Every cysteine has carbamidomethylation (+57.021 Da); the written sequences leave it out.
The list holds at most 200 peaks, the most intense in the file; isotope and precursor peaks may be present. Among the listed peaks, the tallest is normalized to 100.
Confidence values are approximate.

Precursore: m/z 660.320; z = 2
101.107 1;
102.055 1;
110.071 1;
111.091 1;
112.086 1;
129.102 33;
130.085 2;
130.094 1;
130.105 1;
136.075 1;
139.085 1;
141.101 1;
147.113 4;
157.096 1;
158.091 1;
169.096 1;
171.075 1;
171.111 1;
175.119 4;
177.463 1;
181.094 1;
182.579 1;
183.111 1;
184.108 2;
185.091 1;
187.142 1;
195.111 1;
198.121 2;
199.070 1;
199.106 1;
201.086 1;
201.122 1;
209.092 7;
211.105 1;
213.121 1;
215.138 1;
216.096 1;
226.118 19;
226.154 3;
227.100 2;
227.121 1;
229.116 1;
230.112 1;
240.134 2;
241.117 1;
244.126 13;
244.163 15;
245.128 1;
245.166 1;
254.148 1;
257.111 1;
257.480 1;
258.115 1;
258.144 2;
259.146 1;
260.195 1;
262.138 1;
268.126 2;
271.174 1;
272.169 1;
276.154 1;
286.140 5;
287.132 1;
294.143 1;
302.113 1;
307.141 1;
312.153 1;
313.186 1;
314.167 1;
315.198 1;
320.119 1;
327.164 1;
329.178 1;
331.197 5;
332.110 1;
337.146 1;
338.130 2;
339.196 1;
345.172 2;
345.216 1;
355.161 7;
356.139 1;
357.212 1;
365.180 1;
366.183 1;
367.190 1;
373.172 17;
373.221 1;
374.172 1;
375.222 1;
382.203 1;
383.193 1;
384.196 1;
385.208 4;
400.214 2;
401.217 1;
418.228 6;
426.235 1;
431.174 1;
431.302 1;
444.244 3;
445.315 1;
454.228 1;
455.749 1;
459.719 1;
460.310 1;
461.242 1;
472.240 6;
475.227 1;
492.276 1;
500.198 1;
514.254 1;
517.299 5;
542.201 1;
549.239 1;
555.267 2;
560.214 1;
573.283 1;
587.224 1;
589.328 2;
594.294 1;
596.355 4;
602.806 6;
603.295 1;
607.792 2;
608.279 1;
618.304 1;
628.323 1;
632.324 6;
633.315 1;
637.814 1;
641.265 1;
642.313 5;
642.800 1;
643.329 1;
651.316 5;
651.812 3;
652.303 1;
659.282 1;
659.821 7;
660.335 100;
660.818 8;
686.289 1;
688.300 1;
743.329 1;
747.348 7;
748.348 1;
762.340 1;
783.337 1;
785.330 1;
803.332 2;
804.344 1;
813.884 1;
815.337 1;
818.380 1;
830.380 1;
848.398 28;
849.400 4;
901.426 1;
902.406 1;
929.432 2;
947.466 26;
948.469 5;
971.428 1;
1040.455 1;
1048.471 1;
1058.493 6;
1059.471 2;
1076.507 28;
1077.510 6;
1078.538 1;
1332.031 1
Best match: DKEVTDDVSSPK - 0.99
Mods: none; Molecular formula: C54H90N14O24; Intensity explained: 57%; Cleavages seen: 11 of 11; Protein: Triadin (Trdn, E9Q9K5); Protein positions: 633-644; Taxon: Mus musculus; Order not shown by the fragments: none
Fragment matches:
ion	m/z
y1-H2O	129.102
y10	1076.507
y8	848.398
y9	947.466
b2-H2O	226.118
b3	373.172
y2	244.163
b2	244.126
b3-H2O	355.161
y7	747.348
y10 isotope	1077.510
y11++	602.806
y6	632.324
y4	418.228
b4	472.240
y10-H2O	1058.493
y3	331.197
precursor-H2O++	651.316
y5	517.299
y9 isotope	948.469
y1	147.113
y8 isotope	849.400
precursor-H2O++ isotope	651.812
y2-H2O	226.154
a4	444.244
b2-NH3	227.100
internal-KE-H2O	240.134
internal-KE	258.144
y4-H2O	400.214
a3	345.172
b7	803.332
y1-NH3	130.085
y10-NH3	1059.471
internal-VTDD	431.174
b3 isotope	374.172
b3-NH3	356.139
b5	573.283
b8	902.406
b4-H2O	454.228
y8-H2O	830.380
internal-VT	201.122
y1-H2O isotope	130.105
internal-TDD	332.110
b7-H2O	785.330
y2 isotope	245.166
y3-NH3	314.167
internal-EV	229.116
b2-H2O isotope	227.121
y7 isotope	748.348
immonium E	102.055
internal-KEV	357.212
internal-SP	185.091
b9-H2O	971.428
b2 isotope	245.128
y11-NH3++	594.294
internal-EV-H2O	211.105
internal-SP-CO	157.096
immonium K	101.107
y3-H2O	313.186
internal-VT-H2O	183.111
internal-KE isotope	259.146

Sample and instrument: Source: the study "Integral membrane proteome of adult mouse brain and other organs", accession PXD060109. Sample species: Mus musculus. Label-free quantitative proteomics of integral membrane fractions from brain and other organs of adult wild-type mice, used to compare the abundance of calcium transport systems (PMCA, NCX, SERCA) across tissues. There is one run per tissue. Digest: trypsin.